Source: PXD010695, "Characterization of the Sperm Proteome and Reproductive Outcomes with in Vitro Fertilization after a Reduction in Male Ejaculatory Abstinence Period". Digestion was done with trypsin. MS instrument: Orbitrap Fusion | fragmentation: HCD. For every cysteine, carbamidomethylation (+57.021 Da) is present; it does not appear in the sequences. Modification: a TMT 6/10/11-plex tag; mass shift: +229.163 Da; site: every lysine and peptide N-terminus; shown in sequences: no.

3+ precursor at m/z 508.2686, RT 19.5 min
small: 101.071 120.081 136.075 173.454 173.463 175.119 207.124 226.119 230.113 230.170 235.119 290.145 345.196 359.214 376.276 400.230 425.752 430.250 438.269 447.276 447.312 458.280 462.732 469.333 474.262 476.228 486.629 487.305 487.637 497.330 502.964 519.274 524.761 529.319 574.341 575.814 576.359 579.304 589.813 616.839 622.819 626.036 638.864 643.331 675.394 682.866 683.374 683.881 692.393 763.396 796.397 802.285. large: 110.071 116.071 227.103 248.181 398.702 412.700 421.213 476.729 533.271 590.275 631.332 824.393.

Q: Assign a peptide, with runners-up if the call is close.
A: EACPHQLLTQP - 0.99

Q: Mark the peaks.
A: 101.071 is imm(Q), 110.071 is imm(H), 116.071 is y1, 207.124 is internal-PH-CO, 226.119 is y2-H2O, 227.103 is y2-NH3, 230.113 is internal-TQ, 230.170 is intact tag, 235.119 is internal-PH, 359.214 is b1, 412.700 is b5^2, 430.250 is b2, 476.729 is b6^2, 524.761 is b7-NH3^2, 533.271 is b7^2, 589.813 is b8^2, 590.275 is b3, 631.332 is b9-H2O^2, 796.397 is a5, 824.393 is b5